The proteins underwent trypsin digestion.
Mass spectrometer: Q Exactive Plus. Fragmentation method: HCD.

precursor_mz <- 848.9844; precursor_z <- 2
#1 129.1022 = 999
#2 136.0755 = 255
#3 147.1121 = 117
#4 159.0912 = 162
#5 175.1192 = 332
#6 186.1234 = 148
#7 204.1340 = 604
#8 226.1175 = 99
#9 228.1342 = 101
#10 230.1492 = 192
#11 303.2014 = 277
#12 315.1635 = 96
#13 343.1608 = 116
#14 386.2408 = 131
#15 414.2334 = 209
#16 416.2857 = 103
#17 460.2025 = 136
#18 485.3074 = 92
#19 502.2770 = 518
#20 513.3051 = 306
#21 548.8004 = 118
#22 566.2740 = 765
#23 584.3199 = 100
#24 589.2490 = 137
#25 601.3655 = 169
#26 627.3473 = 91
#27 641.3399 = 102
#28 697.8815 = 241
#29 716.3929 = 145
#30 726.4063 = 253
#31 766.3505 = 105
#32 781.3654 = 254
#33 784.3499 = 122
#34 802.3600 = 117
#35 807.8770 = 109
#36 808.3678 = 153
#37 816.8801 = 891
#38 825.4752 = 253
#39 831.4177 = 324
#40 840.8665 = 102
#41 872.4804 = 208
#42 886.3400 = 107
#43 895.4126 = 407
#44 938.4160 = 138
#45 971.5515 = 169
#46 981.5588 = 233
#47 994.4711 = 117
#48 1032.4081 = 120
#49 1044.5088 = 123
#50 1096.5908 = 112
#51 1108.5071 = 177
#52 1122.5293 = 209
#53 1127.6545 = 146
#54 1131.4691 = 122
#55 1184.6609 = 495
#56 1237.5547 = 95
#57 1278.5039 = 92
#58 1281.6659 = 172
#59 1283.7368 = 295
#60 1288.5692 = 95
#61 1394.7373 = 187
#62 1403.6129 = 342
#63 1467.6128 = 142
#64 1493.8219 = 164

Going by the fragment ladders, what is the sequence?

In neutral form, the 2+ precursor at m/z 848.9844 has a mass of 1695.954 Da.

Take water plus a proton (19.018) as the start and read the y series from the C-terminus:
y1 147.1121: +128.0943 = K
y2 204.1340: +57.0219 = G
y3 303.2014: +99.0674 = V
y4 416.2857: +113.0843 = L/I
y6 601.3655: +185.0798 = a gap consistent with A + N, or G + Q
y7 716.3929: +115.0274 = D
y? 872.4804: +156.0875 = a gap consistent with R, or G + V
y? 971.5515: +99.0711 = V
y? 1127.6545: +156.1030 = a gap consistent with R, or G + V
y? 1184.6609: +57.0064 = G
y? 1283.7368: +99.0759 = V
Subtracting the last y ion from MH+: 413.22 = an unassigned stretch

b-ion ladder, read starting at the N-terminus, from a single proton (1.007):
b2 186.1234: +185.1161 = a gap consistent with G + K
b3 315.1635: +129.0401 = E
b4 414.2334: +99.0699 = V
b5 513.3051: +99.0717 = V
b? 627.3473: +114.0422 = maybe N, or G + G
b? 726.4063: +99.0590 = V
b? 825.4752: +99.0689 = V
b? 981.5588: +156.0836 = a gap consistent with R, or G + V
b? 1096.5908: +115.0320 = D
b? 1281.6659: +185.0751 = a gap consistent with A + N, or G + Q
b? 1394.7373: +113.0714 = L/I
b? 1493.8219: +99.0846 = V
Last b ion to whole peptide (MH+, less water): 185.13 = a gap consistent with G + K

Given the precursor mass, the b ion at 627.3473 and the y ion at 1127.6545 break bonds that are 57.03 apart: G

That gives [185.1161 Da]EVVGGVV[156.0836 Da]D[185.0751 Da]LVGK; these steps do not settle the rest. Leu and Ile weigh the same, so both are written L.

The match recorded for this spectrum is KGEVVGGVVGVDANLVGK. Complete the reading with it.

The gap of 185.1161 is KG, calculated 185.116.
The gap of 156.0836 is GV, calculated 156.090.
The gap of 185.0751 is AN, calculated 185.080.
The peptide's calculated mass is 1695.952 Da.

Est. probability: 99%
Peak annotations: y1-H2O+ at 129.1022 | y1+ at 147.1121 | b2+ at 186.1234 | y2+ at 204.1340 | y3+ at 303.2014 | b3+ at 315.1635 | int GVDA at 343.1608 | a4+ at 386.2408 | b4+ at 414.2334 | y4+ at 416.2857 | a5+ at 485.3074 | b5+ at 513.3051 | b12++ at 548.8004 | b13++ at 584.3199 | y6+ at 601.3655 | b7+ at 627.3473 | b14++ at 641.3399 | b15++ at 697.8815 | y7+ at 716.3929 | b8+ at 726.4063 | b9+ at 825.4752 | y9+ at 872.4804 | y10+ at 971.5515 | b11+ at 981.5588 | b12+ at 1096.5908 | y12+ at 1127.6545 | y13+ at 1184.6609 | b14+ at 1281.6659 | y14+ at 1283.7368 | b15+ at 1394.7373 | b16+ at 1493.8219